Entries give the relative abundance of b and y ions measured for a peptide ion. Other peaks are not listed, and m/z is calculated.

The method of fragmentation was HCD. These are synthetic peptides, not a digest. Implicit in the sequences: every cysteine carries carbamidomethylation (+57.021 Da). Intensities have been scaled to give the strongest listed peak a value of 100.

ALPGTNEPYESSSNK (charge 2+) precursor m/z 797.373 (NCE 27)
```text
185.128	2 "b2"
522.252	2 "y5"
705.313	100 "y13²⁺"
911.411	7 "y8"
1040.453	1 "y9"
1154.496	1 "y10"
1312.565	1 "y12"
1409.618	3 "y13"
```

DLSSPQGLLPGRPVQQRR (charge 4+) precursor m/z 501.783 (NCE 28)
```text
175.119	4 "y1"
229.118	14 "b2"
316.150	4 "b3"
365.216	1 "y9³⁺"
402.911	1 "y10³⁺"
459.613	4 "y12³⁺"
534.650	100 "y14³⁺"
547.320	20 "y9²⁺"
563.660	23 "y15³⁺"
587.337	3 "y4"
592.671	52 "y16³⁺"
603.863	10 "y10²⁺"
660.405	3 "y11²⁺"
688.915	22 "y12²⁺"
752.945	8 "y13²⁺"
801.471	5 "y14²⁺"
```

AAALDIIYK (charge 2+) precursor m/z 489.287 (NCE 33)
```text
143.081	100 "b2"
147.113	20 "y1"
214.119	35 "b3"
310.176	72 "y2"
327.203	2 "b4"
382.731	4 "y6²⁺"
423.260	36 "y3"
442.230	4 "b5"
536.344	27 "y4"
555.314	2 "b6"
651.371	68 "y5"
764.455	58 "y6"
835.492	83 "y7"
906.529	13 "y8"
```